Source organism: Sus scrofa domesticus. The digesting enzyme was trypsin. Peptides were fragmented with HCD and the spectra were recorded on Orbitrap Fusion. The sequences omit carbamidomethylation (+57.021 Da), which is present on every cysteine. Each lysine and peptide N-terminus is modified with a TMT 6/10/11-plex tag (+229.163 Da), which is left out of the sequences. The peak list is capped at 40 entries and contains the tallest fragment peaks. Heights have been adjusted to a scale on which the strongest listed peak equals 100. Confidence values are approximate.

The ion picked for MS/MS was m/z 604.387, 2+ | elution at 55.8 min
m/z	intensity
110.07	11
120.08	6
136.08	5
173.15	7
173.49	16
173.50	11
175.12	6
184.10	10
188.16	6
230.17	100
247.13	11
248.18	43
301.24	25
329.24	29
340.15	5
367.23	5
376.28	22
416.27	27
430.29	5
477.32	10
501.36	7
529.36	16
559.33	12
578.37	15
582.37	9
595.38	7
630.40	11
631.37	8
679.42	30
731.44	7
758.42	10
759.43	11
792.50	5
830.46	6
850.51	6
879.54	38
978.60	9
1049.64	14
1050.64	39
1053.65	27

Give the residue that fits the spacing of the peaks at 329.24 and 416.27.
A gap of 87.03 fits serine (S), residue mass 87.03.

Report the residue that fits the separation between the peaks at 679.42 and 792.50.
For a gap of 113.08, the match is leucine or isoleucine (L/I), with residue mass 113.08.

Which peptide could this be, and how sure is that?
1) VSITTTK, probability 99%

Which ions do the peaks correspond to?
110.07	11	?
120.08	6	?
136.08	5	?
173.15	7	?
173.49	16	?
173.50	11	?
175.12	6	?
184.10	10	?
188.16	6	?
230.17	100	whole tag
247.13	11	?
248.18	43	?
301.24	25	a1
329.24	29	b1
340.15	5	?
367.23	5	?
376.28	22	y1
416.27	27	b2
430.29	5	?
477.32	10	y2
501.36	7	a3
529.36	16	b3
559.33	12	?
578.37	15	y3
582.37	9	?
595.38	7	precursor-H2O²⁺
630.40	11	b4
631.37	8	?
679.42	30	y4
731.44	7	?
758.42	10	?
759.43	11	?
792.50	5	y5
830.46	6	?
850.51	6	?
879.54	38	y6
978.60	9	?
1049.64	14	?
1050.64	39	?
1053.65	27	?

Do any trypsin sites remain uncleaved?
Missed sites: 0.

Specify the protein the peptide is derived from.
Titin (A0A480SN35), residues 23469 to 23475 (not unique: other genes encoding it, 18).